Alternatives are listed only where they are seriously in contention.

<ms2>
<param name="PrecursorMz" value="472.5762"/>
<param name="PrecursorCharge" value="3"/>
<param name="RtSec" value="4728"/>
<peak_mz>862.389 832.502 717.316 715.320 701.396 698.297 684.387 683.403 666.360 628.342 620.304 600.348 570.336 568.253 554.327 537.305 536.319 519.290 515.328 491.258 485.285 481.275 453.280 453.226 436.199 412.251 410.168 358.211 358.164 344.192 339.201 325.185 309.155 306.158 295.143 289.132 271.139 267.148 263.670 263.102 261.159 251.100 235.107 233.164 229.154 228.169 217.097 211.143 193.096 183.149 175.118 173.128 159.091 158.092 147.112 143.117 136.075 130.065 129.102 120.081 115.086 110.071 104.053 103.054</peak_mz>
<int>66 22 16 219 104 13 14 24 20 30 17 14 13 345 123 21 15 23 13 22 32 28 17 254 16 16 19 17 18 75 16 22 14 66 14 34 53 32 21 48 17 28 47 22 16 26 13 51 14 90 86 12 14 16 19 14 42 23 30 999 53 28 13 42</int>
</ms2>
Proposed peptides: {"TK(+114.04)PIFFDFMR": "very high"}
PTMs: a diglycine remnant of ubiquitin on K2
Theoretical neutral mass: 1414.7067 Da
Precursor mass error: +0.0 ppm
Matched intensity: 79%
Cleavages seen: 7 of 9
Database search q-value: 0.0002
Explained peaks: 104.053 (immonium M) | 120.081 (immonium F) | 158.092 (y1-17) | 175.118 (y1) | 183.149 (int(PI-28)) | 211.143 (int(PI)) | 233.164 (int(IF-28)) | 235.107 (int(FD-28)) | 261.159 (int(IF)) | 263.102 (int(FD)) | 267.148 (int(FF-28)) | 289.132 (y2-17) | 295.143 (int(FF)) | 306.158 (y2) | 344.192 (b2) | 358.164 (y5(2+)) | 358.211 (int(PIF)) | 410.168 (int(FFD)) | 436.199 (y3-17) | 453.226 (y3) | 453.280 (int(K(+114.04)PI)) | 536.319 (b4-18) | 537.305 (b4-17) | 554.327 (b4) | 568.253 (y4) | 600.348 (int(K(+114.04)PIF)) | 620.304 (int(PIFFD)) | 698.297 (y5-17) | 701.396 (b5) | 715.320 (y5) | 862.389 (y6)

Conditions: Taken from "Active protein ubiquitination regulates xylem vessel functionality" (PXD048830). Organism: Arabidopsis thaliana. Urea lysis, filter-aided trypsin digestion, K-ε-GG immunoaffinity enrichment of ubiquitinated peptides, label-free; EASY-nLC 1200 C18 115 min gradient, Q Exactive Plus, data-dependent TOP15. Digestion enzyme: trypsin. The peptide ions were fragmented by HCD; the mass spectrometer was Q Exactive Plus.